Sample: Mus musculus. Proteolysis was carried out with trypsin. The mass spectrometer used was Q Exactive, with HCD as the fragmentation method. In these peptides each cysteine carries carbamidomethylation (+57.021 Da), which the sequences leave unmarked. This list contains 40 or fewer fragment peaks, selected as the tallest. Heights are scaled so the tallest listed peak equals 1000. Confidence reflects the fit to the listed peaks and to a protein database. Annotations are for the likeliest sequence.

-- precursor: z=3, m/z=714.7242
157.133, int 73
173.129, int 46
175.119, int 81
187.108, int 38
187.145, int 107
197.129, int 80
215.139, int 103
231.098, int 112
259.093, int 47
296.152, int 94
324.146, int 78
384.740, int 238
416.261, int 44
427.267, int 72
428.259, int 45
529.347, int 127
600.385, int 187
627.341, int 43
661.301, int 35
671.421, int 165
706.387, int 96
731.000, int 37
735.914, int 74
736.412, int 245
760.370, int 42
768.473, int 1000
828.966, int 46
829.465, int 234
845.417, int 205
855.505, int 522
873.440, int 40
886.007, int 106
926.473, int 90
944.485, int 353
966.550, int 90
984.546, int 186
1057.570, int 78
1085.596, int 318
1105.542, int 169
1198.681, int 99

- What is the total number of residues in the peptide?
  19 residues long.

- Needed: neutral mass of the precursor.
  Neutral mass: 2141.151 Da; formula: (m/z − 1.00728) × 3.

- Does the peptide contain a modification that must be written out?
  Yes (a diglycine remnant of ubiquitin on K3).

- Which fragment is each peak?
  y1 +R (175.119), y3 +QL (416.261), y4 +L (529.347), y5 +A (600.385), y6 +A (671.421), y7 +P (768.473), y7(2+) (384.740), y8 +S (855.505), y8(2+) (428.259), y9 +E (984.546), y10 +T (1085.596), y11 +I (1198.681), b3 +ALK(+114.04) (427.267), b5 +EA (627.341), b7 +SM (845.417), b8 +V (944.485), b9 +I (1057.570), y13-17(2+) (706.387), b8-18 (926.473), a2 (157.133), int IT-28 (187.145), int IT-18 (197.129), int IT (215.139), int TE (231.098)

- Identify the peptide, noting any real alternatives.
  ALK(+114.04)EASMVITESPAALQLR (confident, 99%)

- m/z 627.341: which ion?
  m/z 627.341 is labelled b5, which refers to the first 5 residues (ALKEA), charge 1+.